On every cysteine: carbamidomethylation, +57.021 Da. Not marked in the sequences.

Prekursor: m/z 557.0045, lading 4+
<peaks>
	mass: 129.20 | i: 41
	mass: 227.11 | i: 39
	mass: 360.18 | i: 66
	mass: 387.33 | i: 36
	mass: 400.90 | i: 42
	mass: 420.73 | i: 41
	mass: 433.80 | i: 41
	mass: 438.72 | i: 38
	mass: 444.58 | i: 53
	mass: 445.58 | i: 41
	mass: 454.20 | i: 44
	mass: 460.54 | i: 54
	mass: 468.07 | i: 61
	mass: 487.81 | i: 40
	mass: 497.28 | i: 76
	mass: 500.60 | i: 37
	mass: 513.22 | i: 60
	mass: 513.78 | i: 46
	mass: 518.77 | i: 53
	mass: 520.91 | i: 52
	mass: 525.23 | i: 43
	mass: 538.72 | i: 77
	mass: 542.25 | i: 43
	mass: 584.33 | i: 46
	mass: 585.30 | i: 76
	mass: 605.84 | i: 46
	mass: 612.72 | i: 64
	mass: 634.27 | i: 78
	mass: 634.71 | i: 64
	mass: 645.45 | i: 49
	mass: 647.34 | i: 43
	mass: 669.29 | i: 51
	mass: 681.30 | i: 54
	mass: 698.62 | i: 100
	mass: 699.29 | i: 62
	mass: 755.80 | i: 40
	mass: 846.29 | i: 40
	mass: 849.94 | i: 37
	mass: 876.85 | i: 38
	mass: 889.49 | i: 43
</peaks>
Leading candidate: GGNDEDKLEGGAGHDYLHGQR
Match confidence: 99%
Close rivals: -
Molecular formula: C91H137N31O35 | Precursor error: -0.2 ppm | Bond coverage: 7 of 20 | Organism: Trichodesmium erythraeum | Observed mass: 2223.989 Da
Labelled peaks:
<peaks>
	mass: 129.20 | i: 41 | ann: ?
	mass: 227.11 | i: 39 | ann: ?
	mass: 360.18 | i: 66 | ann: y3
	mass: 387.33 | i: 36 | ann: ?
	mass: 400.90 | i: 42 | ann: ?
	mass: 420.73 | i: 41 | ann: ?
	mass: 433.80 | i: 41 | ann: ?
	mass: 438.72 | i: 38 | ann: ?
	mass: 444.58 | i: 53 | ann: ?
	mass: 445.58 | i: 41 | ann: ?
	mass: 454.20 | i: 44 | ann: ?
	mass: 460.54 | i: 54 | ann: ?
	mass: 468.07 | i: 61 | ann: ?
	mass: 487.81 | i: 40 | ann: ?
	mass: 497.28 | i: 76 | ann: y4
	mass: 500.60 | i: 37 | ann: ?
	mass: 513.22 | i: 60 | ann: ?
	mass: 513.78 | i: 46 | ann: ?
	mass: 518.77 | i: 53 | ann: ?
	mass: 520.91 | i: 52 | ann: ?
	mass: 525.23 | i: 43 | ann: ?
	mass: 538.72 | i: 77 | ann: ?
	mass: 542.25 | i: 43 | ann: ?
	mass: 584.33 | i: 46 | ann: ?
	mass: 585.30 | i: 76 | ann: ?
	mass: 605.84 | i: 46 | ann: y11++
	mass: 612.72 | i: 64 | ann: ?
	mass: 634.27 | i: 78 | ann: y12++
	mass: 634.71 | i: 64 | ann: ?
	mass: 645.45 | i: 49 | ann: ?
	mass: 647.34 | i: 43 | ann: ?
	mass: 669.29 | i: 51 | ann: b14++
	mass: 681.30 | i: 54 | ann: ?
	mass: 698.62 | i: 100 | ann: ?
	mass: 699.29 | i: 62 | ann: y13++ or b7-NH3
	mass: 755.80 | i: 40 | ann: y14++
	mass: 846.29 | i: 40 | ann: ?
	mass: 849.94 | i: 37 | ann: ?
	mass: 876.85 | i: 38 | ann: y16++
	mass: 889.49 | i: 43 | ann: ?
</peaks>

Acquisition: Species: Trichodesmium erythraeum IMS101. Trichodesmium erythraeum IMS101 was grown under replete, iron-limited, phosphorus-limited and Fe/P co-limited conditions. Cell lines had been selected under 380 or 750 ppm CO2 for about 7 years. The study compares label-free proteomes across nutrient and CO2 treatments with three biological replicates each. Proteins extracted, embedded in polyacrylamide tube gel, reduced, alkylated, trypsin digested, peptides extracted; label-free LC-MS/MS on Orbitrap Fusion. Sample conditions: strain: IMS101. Protease: trypsin. Acquisition was done on Orbitrap Fusion. Low-resolution MS/MS; allow 0.5 m/z on fragment masses.